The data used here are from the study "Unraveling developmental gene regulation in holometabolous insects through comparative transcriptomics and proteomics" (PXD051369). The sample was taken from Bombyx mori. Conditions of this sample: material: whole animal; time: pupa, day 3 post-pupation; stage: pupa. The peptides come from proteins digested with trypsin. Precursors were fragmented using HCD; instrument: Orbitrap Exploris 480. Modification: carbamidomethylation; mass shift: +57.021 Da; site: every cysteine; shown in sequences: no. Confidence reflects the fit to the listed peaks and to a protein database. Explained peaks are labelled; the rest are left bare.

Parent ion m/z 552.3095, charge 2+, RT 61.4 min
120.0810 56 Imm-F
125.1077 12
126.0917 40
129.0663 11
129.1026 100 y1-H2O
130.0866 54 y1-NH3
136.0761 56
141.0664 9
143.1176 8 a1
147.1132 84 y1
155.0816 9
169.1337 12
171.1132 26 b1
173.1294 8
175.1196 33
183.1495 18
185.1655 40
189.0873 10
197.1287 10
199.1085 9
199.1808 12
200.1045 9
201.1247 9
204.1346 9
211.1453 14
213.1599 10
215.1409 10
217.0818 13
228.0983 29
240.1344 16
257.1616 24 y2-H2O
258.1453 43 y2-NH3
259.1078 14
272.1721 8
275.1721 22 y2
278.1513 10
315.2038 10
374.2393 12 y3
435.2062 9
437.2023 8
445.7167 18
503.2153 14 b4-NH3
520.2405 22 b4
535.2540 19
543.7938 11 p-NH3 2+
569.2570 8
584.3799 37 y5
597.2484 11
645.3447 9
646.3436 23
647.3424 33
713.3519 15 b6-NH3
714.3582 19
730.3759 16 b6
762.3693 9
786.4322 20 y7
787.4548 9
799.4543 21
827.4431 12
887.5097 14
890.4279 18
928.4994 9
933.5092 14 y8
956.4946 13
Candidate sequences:
#1 (ac)-KFSDPLVQK - strong
Modifications: acetylation on the N-terminus | Calculated monoisotopic mass: 1102.6023 Da | Error: +2.0 ppm | Intensity explained: 45% | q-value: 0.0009 | Source protein: 97 kDa heat shock protein (101745384, A0A8R2C6R9) | Taxon: Bombyx mori | Residues whose order the peaks leave open: S3-D4, P5-L6